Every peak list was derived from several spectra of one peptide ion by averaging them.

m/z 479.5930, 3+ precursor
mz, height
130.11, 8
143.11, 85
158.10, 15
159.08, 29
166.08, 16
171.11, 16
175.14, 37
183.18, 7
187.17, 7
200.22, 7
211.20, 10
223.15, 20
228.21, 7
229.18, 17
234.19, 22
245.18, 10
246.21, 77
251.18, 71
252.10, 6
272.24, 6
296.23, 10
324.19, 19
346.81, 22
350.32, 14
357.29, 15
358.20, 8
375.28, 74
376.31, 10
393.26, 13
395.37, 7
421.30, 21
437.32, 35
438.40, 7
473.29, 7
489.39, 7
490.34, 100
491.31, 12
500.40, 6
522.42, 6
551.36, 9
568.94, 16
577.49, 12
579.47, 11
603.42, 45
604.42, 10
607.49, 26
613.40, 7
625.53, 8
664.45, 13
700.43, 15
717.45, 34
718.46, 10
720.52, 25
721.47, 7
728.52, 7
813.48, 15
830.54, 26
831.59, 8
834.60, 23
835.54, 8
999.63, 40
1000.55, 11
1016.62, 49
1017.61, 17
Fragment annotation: 175.14 [y1 +R] | 246.21 [y2 +A] | 375.28 [y3 +E] | 490.34 [y4 +D] | 603.42 [y5 +L] | 717.45 [y6 +N] | 830.54 [y7 +L] | 1016.62 [y8 +W] | 577.49 [y9^2+ +H] | 171.11 [b2 +AV] | 421.30 [b4 +LH] | 211.20 [b4^2+] | 607.49 [b5 +W] | 720.52 [b6 +L] | 834.60 [b7 +N] | 228.21 [y2-H2O] | 229.18 [y2-NH3] | 357.29 [y3-H2O] | 473.29 [y4-NH3] | 700.43 [y6-NH3] | 350.32 [y6-H2O^2+] | 813.48 [y7-NH3] | 143.11 [a2] | 579.47 [a5] | 159.08 [immonium W] | 376.31 [y3 isotope] | 491.31 [y4 isotope] | 604.42 [y5 isotope] | 718.46 [y6 isotope] | 721.47 [b6 isotope] | 831.59 [y7 isotope] | 835.54 [b7 isotope] | 1017.61 [y8 isotope]
First choice: AVLHWLNLDEAR
Posterior probability: 99%
Elemental formula: C65H101N19O18 | Monoisotopic mass: 1435.7572 Da | Share of listed intensity explained: 66% | Bonds covered: 10 of 11

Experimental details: Species of origin: Zea mays. Fragmentation = HCD. MS2 resolution: low (0.5 m/z tolerance).